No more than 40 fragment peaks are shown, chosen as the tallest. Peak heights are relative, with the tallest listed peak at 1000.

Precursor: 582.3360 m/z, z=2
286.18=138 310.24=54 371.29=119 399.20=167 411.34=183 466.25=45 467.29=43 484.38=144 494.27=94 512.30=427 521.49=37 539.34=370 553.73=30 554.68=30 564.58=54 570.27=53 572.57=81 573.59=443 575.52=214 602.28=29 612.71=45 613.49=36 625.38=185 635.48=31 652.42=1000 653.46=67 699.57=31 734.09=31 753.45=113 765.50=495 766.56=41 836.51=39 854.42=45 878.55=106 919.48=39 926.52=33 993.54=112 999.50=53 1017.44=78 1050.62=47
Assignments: 310.24 = y2+ +YK, 411.34 = y3+ +T, 539.34 = y4+ +Q, 652.42 = y5+ +L, 765.50 = y6+ +I, 878.55 = y7+ +L, 993.54 = y8+ +D, 1050.62 = y9+ +G, 286.18 = b3+ +LGD, 399.20 = b4+ +L, 512.30 = b5+ +I, 625.38 = b6+ +L, 753.45 = b7+ +Q, 854.42 = b8+ +T, 494.27 = b5-H2O+, 836.51 = b8-H2O+, 999.50 = b9-H2O+, 371.29 = a4+, 484.38 = a5+, 573.59 = prec-H2O++, 653.46 = y5+ isotope, 766.56 = y6+ isotope
ID: LGDLILQTYK
Probability: 0.99
PTMs: none | Chemical formula: C54H90N12O16 | Precursor error: -2.0 ppm | Matched intensity: 82% | Order not shown by the fragments: Y9-K10

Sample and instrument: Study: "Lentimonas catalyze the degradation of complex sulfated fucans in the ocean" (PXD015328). Recorded for this sample: organism: Lentimonas sp; material: cells; extract: soluble proteins, in-gel tryptic digest. Digestion of the proteins employed trypsin. Note that the data were acquired on LTQ Orbitrap with CID fragmentation. Fragment masses are of low resolution, good to about 0.5 m/z.